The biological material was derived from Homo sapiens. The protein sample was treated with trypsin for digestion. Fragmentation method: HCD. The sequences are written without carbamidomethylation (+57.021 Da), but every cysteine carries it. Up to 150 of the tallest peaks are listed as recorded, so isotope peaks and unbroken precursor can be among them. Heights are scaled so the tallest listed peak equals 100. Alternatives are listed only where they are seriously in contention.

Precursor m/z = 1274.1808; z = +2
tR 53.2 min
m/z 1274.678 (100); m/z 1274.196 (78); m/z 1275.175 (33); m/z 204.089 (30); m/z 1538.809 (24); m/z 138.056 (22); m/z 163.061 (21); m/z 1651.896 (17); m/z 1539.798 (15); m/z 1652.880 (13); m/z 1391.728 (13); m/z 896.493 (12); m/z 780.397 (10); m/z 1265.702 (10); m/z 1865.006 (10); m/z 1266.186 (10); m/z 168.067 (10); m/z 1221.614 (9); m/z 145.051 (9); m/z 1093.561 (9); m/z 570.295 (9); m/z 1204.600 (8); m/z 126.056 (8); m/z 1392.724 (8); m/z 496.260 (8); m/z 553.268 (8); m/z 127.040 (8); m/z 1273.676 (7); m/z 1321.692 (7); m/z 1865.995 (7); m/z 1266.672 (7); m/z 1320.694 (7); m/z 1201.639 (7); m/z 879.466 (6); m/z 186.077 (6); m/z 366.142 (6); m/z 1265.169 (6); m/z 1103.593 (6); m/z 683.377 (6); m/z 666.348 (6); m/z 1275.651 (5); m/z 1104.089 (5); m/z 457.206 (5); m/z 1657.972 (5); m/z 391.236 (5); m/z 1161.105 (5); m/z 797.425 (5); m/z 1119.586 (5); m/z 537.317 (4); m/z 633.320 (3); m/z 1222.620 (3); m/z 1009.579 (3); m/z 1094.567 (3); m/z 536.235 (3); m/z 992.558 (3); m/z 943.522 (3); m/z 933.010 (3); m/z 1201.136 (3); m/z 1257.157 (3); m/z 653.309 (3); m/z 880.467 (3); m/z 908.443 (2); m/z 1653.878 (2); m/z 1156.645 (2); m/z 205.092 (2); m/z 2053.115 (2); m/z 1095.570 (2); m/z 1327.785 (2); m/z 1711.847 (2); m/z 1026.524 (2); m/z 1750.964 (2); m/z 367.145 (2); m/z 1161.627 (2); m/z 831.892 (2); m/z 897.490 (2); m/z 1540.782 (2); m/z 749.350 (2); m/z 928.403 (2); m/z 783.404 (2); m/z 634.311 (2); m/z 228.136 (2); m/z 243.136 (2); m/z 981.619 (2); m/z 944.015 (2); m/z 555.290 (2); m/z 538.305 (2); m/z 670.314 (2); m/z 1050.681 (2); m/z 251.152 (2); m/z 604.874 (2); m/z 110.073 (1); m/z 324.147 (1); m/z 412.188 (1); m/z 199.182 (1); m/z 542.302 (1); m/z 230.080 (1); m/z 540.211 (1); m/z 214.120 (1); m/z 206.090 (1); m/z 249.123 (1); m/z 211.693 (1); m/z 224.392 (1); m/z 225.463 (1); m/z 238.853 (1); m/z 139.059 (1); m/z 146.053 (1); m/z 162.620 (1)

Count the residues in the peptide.
Number of residues: 21.

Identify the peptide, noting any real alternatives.
LIDNNINVIFAVQGKQFHWYK (near certain)

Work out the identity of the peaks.
110.07 = imm H, 199.18 = a2, 214.12 = NV internal, 228.14 = NI internal, 230.08 = DN internal, 324.15 = HW internal, 457.21 = IDNN internal, 496.26 = y3, 542.30 = a5, 553.27 = b5-NH3, 570.30 = b5, 633.32 = y4, 666.35 = b6-NH3, 683.38 = b6, 780.40 = y5, 797.43 = b7, 879.47 = b8-NH3, 880.47 = b8-NH3 iso1, 896.49 = b8, 897.49 = b8 iso1, 908.44 = y6, 933.01 = y15++, 992.56 = b9-NH3, 1009.58 = b9, 1093.56 = y8, 1094.57 = y8 iso1, 1095.57 = y8 iso2, 1103.59 = y18++, 1104.09 = y18++ iso1, 1119.59 = b19++, 1156.65 = b10, 1161.11 = y19++, 1201.14 = b20++, 1201.64 = b20++ iso1, 1204.60 = y9-NH3, 1221.61 = y9, 1222.62 = y9 iso1, 1265.17 = precursor-H2O++, 1274.20 = precursor++, 1320.69 = y10, 1321.69 = y10 iso1, 1391.73 = y11, 1392.72 = y11 iso1, 1538.81 = y12, 1651.90 = y13, 1750.96 = y14, 1865.01 = y15, 1866.00 = y15 iso1

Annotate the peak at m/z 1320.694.
The m/z 1320.694 peak is y10, meaning the last 10 residues (VQGKQFHWYK), charge 1+.

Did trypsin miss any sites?
missed=1; after K15.

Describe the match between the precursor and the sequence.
+1.4 ppm, based on a calculated m/z of 1274.1790.

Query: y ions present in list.
y3, y4, y5, y6, y8, y9, y10, y11, y12, y13, y14, y15, y18 and y19.